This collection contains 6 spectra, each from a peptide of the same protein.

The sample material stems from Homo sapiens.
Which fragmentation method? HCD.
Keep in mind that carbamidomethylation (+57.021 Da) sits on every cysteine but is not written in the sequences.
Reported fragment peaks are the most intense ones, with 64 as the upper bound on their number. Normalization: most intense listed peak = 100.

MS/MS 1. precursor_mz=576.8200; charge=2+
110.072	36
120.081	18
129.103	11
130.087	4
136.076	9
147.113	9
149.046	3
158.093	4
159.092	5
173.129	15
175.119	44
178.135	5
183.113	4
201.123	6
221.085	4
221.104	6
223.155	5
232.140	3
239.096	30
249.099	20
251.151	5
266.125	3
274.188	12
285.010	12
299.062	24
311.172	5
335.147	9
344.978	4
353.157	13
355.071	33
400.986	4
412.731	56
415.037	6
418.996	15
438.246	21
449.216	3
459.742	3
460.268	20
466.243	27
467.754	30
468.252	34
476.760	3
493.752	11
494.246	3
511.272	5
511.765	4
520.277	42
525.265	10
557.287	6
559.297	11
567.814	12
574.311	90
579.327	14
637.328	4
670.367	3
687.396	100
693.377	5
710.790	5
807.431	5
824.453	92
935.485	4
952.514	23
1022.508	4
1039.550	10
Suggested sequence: LSQHINWVR
Est. probability: 0.99
Assignments:
* 110.072 = H immonium
* 158.093 = y1-NH3
* 159.092 = W immonium
* 173.129 = a2
* 175.119 = y1
* 183.113 = b2-H2O
* 201.123 = b2
* 223.155 = int(HI-CO)
* 251.151 = int(HI)
* 266.125 = int(QH)
* 274.188 = y2
* 311.172 = b3-H2O
* 335.147 = int(SQH-H2O)
* 353.157 = int(SQH)
* 412.731 = y6++
* 438.246 = a4
* 449.216 = b4-NH3
* 460.268 = y3
* 466.243 = b4
* 468.252 = y7-NH3++
* 476.760 = y7++
* 511.272 = y8-H2O++
* 511.765 = y8-NH3++
* 520.277 = y8++
* 557.287 = y4-NH3
* 567.814 = precursor-H2O++
* 574.311 = y4
* 579.327 = b5
* 670.367 = y5-NH3
* 687.396 = y5
* 807.431 = y6-NH3
* 824.453 = y6
* 935.485 = y7-NH3
* 952.514 = y7
* 1039.550 = y8

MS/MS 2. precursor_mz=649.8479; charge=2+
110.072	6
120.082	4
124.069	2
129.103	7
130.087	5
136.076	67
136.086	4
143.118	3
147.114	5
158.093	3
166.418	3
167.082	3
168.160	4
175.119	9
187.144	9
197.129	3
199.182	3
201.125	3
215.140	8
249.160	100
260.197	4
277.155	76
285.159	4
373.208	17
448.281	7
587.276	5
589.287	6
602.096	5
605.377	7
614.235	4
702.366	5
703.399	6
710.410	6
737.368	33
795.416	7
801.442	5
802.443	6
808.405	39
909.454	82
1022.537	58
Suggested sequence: YLITASSDSTLK
Est. probability: 0.99
Assignments:
* 129.103 = y1-H2O
* 130.087 = y1-NH3
* 136.076 = Y immonium
* 147.114 = y1
* 187.144 = int(IT-CO)
* 197.129 = int(IT-H2O)
* 215.140 = int(IT)
* 249.160 = a2
* 260.197 = y2
* 277.155 = b2
* 373.208 = int(ITAS)
* 448.281 = y4
* 737.368 = y7
* 808.405 = y8
* 909.454 = y9
* 1022.537 = y10

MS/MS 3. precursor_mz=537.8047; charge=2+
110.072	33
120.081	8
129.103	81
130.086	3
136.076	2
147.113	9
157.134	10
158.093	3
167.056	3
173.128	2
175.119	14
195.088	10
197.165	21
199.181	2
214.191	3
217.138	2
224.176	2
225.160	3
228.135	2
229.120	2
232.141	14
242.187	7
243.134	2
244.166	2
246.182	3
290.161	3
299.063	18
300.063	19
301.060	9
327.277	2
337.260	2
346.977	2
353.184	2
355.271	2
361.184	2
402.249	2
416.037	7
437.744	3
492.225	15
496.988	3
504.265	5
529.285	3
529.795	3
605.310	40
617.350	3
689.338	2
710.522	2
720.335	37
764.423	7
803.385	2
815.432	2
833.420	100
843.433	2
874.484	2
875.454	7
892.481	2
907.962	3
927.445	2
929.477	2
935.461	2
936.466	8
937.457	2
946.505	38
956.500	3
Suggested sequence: KILDLMEGR
Est. probability: 0.99
Assignments:
* 158.093 = y1-NH3
* 175.119 = y1
* 214.191 = a2
* 224.176 = b2-H2O
* 225.160 = b2-NH3
* 229.120 = int(LD)
* 232.141 = y2
* 242.187 = b2
* 327.277 = a3
* 337.260 = b3-H2O
* 355.271 = b3
* 361.184 = y3
* 492.225 = y4
* 529.285 = precursor-NH3++
* 605.310 = y5
* 720.335 = y6
* 833.420 = y7
* 929.477 = y8-NH3
* 946.505 = y8

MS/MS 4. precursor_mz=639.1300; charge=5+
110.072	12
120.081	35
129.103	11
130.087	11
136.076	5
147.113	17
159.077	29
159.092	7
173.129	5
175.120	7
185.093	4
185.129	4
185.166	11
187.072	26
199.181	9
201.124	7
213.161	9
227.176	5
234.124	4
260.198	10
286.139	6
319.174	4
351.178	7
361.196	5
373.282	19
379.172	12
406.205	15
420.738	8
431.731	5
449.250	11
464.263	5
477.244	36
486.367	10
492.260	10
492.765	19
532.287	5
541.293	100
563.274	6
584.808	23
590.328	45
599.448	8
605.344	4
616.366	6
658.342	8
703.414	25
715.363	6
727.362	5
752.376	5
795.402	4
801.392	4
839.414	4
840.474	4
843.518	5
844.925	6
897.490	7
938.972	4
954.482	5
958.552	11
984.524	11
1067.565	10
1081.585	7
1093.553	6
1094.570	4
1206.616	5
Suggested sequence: RAYRFTGHKDAVTCVNFSPSGHLLASGSR
Est. probability: 0.90
Assignments:
* 110.072 = H immonium
* 120.081 = F immonium
* 136.076 = Y immonium
* 159.077 = int(TG)
* 173.129 = int(VT-CO)
* 175.120 = y1
* 185.093 = int(SP)
* 185.129 = int(LA)
* 187.072 = int(DA)
* 199.181 = int(LL-CO)
* 201.124 = int(VT)
* 227.176 = int(LL)
* 286.139 = int(DAV)
* 319.174 = y3
* 361.196 = y11+++
* 379.172 = int(PSGH)
* 406.205 = y4
* 420.738 = y8++
* 449.250 = y9++
* 477.244 = y5
* 492.260 = int(PSGHL)
* 492.765 = y10++
* 532.287 = y11-H2O++
* 541.293 = y11++
* 584.808 = y12++
* 590.328 = y6
* 605.344 = int(PSGHLL)
* 658.342 = y13++
* 703.414 = y7
* 715.363 = y14++
* 840.474 = y8
* 844.925 = y16++
* 897.490 = y9
* 938.972 = b16++
* 984.524 = y10
* 1081.585 = y11
* 1093.553 = y21-NH3++

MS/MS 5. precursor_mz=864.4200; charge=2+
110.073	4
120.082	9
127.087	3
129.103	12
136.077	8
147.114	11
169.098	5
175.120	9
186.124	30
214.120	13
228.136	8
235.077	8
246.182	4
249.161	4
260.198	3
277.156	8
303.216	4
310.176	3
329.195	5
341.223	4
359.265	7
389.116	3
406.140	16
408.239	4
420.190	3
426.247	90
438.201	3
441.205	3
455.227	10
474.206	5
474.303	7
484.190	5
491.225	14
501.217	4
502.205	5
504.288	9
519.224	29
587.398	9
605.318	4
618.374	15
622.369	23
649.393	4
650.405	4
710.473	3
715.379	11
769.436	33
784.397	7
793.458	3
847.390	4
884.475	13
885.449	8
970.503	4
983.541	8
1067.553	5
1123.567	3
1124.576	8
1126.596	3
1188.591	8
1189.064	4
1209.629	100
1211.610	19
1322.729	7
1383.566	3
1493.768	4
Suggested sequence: SM(+15.99)GNLPEVDFPVPPGR
Est. probability: 0.90
Assignments:
* 120.082 = F immonium
* 175.120 = y1
* 228.136 = int(NL)
* 235.077 = b2
* 329.195 = y3
* 389.116 = b4-NH3
* 406.140 = b4
* 408.239 = y4-H2O
* 426.247 = y4
* 455.227 = b5-CH4SO
* 501.217 = b5-H2O
* 502.205 = b5-NH3
* 519.224 = b5
* 605.318 = y11++
* 622.369 = y6
* 769.436 = y7
* 884.475 = y8
* 983.541 = y9
* 1209.629 = y11
* 1322.729 = y12
* 1493.768 = y14

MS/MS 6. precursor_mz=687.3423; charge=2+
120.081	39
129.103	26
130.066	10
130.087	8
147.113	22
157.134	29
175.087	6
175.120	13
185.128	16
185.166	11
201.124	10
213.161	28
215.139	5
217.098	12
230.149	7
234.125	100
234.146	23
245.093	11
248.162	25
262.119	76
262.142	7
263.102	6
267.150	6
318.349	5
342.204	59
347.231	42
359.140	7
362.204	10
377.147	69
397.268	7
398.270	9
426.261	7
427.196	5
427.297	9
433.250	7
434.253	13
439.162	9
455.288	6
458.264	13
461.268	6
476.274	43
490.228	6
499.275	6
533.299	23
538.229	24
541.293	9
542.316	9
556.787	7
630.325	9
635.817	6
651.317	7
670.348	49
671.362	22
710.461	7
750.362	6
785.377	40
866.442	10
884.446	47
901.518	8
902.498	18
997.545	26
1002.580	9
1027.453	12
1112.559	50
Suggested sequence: NFDIVDHGEVTK
Est. probability: 0.99
Assignments:
* 120.081 = F immonium
* 129.103 = y1-H2O
* 130.087 = y1-NH3
* 147.113 = y1
* 185.166 = int(IV-CO)
* 201.124 = int(VT)
* 213.161 = int(IV)
* 230.149 = y2-H2O
* 234.125 = a2
* 245.093 = b2-NH3
* 248.162 = y2
* 262.119 = b2
* 263.102 = int(FD)
* 347.231 = y3
* 359.140 = b3-H2O
* 377.147 = b3
* 439.162 = int(DHGE)
* 458.264 = y4-H2O
* 476.274 = y4
* 490.228 = b4
* 499.275 = y9++
* 533.299 = y5
* 556.787 = y10++
* 630.325 = y11++
* 670.348 = y6
* 785.377 = y7
* 866.442 = y8-H2O
* 884.446 = y8
* 997.545 = y9
* 1027.453 = b9
* 1112.559 = y10

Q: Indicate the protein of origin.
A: POC1 centriolar protein homolog A (POC1A, Q8NBT0).

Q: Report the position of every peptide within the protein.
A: RAYRFTGHKDAVTCVNFSPSGHLLASGSR (53-81), LSQHINWVR (141-149), YLITASSDSTLK (243-254), KILDLMEGR (254-262), NFDIVDHGEVTK (301-312), SMGNLPEVDFPVPPGR (323-338).

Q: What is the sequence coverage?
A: 21%, that is 86 of 407 residues.